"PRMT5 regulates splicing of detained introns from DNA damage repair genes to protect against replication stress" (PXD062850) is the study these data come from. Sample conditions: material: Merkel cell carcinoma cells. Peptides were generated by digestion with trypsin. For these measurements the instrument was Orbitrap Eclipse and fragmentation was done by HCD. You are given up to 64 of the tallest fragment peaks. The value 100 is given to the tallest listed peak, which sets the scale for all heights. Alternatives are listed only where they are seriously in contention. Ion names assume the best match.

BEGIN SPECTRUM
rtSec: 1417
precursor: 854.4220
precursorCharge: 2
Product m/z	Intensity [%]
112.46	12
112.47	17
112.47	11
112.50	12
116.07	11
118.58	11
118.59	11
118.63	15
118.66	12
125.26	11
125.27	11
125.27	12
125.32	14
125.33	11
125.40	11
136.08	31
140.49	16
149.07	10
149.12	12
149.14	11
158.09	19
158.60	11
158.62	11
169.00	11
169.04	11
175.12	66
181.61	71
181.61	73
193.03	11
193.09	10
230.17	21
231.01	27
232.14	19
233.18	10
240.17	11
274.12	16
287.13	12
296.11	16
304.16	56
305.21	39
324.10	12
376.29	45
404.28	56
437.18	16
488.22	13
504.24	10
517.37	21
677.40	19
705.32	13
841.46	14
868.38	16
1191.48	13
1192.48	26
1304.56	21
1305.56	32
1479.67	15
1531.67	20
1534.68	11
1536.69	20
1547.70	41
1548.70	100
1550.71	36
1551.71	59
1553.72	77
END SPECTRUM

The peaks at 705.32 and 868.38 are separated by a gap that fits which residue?
Gap 163.06: tyrosine (Y), residue mass 163.06.

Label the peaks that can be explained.
175.12: y1 +R
304.16: y2 +E
705.32: y6
868.38: y7 +Y
1191.48: y9 +C[Carbamidomethyl]Y
1304.56: y10 +L
404.28: b1 +[TMTpro]-V
517.37: b2 +L
677.40: b3 +C[Carbamidomethyl]
158.09: y1-NH3
287.13: y2-NH3
376.29: a1
437.18: internal LC[Carbamidomethyl]Y
136.08: imm Y
305.21: cleaved tag
1305.56: y10 13C

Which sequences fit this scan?
[TMTpro]-VLC[Carbamidomethyl]YYGSQEER (firm)

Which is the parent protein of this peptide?
SWI/SNF-related matrix-associated actin-dependent regulator of chromatin subfamily A containing DEAD/H box 1 (SMARCAD1, Q9H4L7), residues 573 to 583.

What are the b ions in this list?
b1, b2 and b3.

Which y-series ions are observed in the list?
y1, y2, y6, y7, y9 and y10.